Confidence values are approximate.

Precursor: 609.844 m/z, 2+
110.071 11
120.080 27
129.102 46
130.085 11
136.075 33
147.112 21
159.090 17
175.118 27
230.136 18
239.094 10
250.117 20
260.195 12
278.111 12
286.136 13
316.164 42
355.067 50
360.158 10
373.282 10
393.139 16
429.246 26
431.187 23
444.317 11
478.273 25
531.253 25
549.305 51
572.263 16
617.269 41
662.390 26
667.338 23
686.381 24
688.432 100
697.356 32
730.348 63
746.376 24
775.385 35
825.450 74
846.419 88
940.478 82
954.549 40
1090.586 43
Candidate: KTWDPFAIIK [confident]
PTMs: none
Chemical formula: C60H91N13O14
Monoisotopic mass: 1217.6808 Da
Matched intensity: 42%
What each peak is: 147.112 = y1 +K | 260.195 = y2 +I | 373.282 = y3 +I | 444.317 = y4 +A | 688.432 = y6 +PF | 1090.586 = y9 +TWD | 531.253 = b4 | 775.385 = b6 +PF | 846.419 = b7 +A | 129.102 = y1-H2O | 130.085 = y1-NH3 | 316.164 = PFA internal | 429.246 = PFAI internal | 431.187 = DPFA internal | 120.080 = immonium F | 159.090 = immonium W
Probable co-eluting peptide: NYDYLAGVFR (2+, m/z 609.30): 175.118 = y1 | 278.111 = b2 | 393.139 = b3 | 478.273 = y4 | 662.390 = y6 | 940.478 = y8

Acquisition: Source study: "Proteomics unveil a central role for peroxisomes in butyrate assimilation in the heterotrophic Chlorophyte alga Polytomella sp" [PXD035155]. Sample origin: Polytomella sp. SAG 198.80. Experimental condition: strain: SAG 198.80; material: cells; medium: HAP medium with acetate (1 gC/L); time: exponential growth phase. Cleavage enzyme: trypsin. Instrument: Q Exactive HF.